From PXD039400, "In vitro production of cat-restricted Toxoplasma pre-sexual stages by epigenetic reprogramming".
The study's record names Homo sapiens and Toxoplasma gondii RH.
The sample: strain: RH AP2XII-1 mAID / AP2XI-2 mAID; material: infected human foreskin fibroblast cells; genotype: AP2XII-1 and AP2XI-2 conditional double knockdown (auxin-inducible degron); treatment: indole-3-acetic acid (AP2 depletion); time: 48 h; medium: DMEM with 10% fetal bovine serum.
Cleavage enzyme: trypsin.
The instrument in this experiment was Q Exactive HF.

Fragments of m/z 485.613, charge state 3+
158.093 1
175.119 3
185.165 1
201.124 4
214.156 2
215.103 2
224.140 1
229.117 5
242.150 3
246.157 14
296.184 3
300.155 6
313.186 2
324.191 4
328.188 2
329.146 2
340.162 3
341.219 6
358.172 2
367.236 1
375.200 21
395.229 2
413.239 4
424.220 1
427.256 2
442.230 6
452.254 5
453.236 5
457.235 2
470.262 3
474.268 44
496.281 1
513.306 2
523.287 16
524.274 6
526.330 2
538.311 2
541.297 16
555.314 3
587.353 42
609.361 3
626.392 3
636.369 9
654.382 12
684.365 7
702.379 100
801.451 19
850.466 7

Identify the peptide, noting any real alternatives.
1. QLVEALVDLVEAR [firm]

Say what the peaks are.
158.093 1 y1-17
175.119 3 y1
185.165 1 n/a
201.124 4 internal VE-28
214.156 2 a2
215.103 2 internal VD
224.140 1 b2-18
229.117 5 internal VE
242.150 3 b2
246.157 14 y2
296.184 3 n/a
300.155 6 internal VEA
313.186 2 n/a
324.191 4 b3-17
328.188 2 internal LVD
329.146 2 n/a
340.162 3 n/a
341.219 6 b3
358.172 2 y3-17
367.236 1 n/a
375.200 21 y3
395.229 2 n/a
413.239 4 internal LVEA
424.220 1 n/a
427.256 2 internal VDLV
442.230 6 n/a
452.254 5 b4-18
453.236 5 b4-17
457.235 2 n/a
470.262 3 b4
474.268 44 y4
496.281 1 n/a
513.306 2 a5
523.287 16 b5-18
524.274 6 b5-17
526.330 2 n/a
538.311 2 n/a
541.297 16 b5
555.314 3 n/a
587.353 42 y5
609.361 3 n/a
626.392 3 a6
636.369 9 b6-18
654.382 12 b6
684.365 7 y6-18
702.379 100 y6
801.451 19 y7
850.466 7 b8-18

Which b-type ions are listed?
b2, b3, b4, b5 and b6.